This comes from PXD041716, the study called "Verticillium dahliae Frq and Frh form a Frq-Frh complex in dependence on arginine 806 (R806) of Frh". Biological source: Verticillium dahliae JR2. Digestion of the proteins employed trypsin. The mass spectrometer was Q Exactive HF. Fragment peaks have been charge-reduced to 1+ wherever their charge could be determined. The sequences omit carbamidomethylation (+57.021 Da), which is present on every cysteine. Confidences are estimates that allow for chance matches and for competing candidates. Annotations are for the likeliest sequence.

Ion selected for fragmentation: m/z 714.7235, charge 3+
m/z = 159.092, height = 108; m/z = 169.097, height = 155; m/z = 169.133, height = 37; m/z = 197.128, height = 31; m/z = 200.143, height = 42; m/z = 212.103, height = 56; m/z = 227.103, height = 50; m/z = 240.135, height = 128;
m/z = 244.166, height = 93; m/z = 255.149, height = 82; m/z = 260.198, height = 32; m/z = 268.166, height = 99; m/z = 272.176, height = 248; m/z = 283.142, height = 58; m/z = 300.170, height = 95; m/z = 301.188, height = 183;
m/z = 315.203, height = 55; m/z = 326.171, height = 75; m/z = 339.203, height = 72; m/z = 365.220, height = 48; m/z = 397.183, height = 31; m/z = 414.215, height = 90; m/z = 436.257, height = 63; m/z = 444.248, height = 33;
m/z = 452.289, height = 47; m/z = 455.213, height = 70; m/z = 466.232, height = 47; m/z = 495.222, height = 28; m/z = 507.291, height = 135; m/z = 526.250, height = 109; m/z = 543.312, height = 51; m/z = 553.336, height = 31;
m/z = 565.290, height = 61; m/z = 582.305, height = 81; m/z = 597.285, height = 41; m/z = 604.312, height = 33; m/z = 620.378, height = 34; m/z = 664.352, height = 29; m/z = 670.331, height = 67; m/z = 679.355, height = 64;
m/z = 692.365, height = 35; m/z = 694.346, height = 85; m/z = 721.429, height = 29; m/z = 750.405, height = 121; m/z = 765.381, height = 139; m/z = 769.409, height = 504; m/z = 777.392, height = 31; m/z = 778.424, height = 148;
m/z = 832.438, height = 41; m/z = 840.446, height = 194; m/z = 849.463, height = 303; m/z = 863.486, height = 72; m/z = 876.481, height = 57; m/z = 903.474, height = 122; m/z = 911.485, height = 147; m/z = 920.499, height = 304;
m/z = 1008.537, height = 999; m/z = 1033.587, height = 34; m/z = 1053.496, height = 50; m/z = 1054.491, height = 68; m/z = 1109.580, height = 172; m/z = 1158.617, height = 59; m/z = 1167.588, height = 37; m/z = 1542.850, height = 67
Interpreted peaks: 1008.537 -> y10; 769.409 -> y7; 920.499 -> b9; 849.463 -> b8; 272.176 -> a2; 840.446 -> y8; 1109.580 -> y11; 169.097 -> internal PA; 778.424 -> b7; 911.485 -> y9; 507.291 -> internal PAPVAA; 240.135 -> internal PAA; 903.474 -> b9-NH3; 526.250 -> internal PEVEA; 159.092 -> W immonium; 268.166 -> internal APV; 300.170 -> b2; 244.166 -> y2; 414.215 -> b3; 582.305 -> b5; 326.171 -> internal PEV; 339.203 -> internal APVA; 455.213 -> internal PEVE; 1542.850 -> y16-H2O; 679.355 -> b6; 436.257 -> internal PAPVA; 283.142 -> internal NPA; 212.103 -> internal NP; 315.203 -> y3; 543.312 -> y5; 227.103 -> internal PE; 365.220 -> internal PAPV; 466.232 -> internal PAAPE; 452.289 -> internal PVAAL; 832.438 -> b8-NH3; 169.133 -> internal PV-CO; 1033.587 -> b10; 444.248 -> y4; 397.183 -> b3-NH3; 553.336 -> internal PVAALT; 197.128 -> internal PV
First choice: WLNPAPVAALTPAAPEVEAPK (secure, 99%)
Modified residues: none | Elemental formula: C100H156N24O28 | Calculated mass: 2141.1521 Da | Intensity explained: 79% | Backbone bonds with an ion: 16 of 20 | Observed mass: 2141.149 Da | Order taken from the database: W1-L2, P4-A5, P15-E16, P20-K21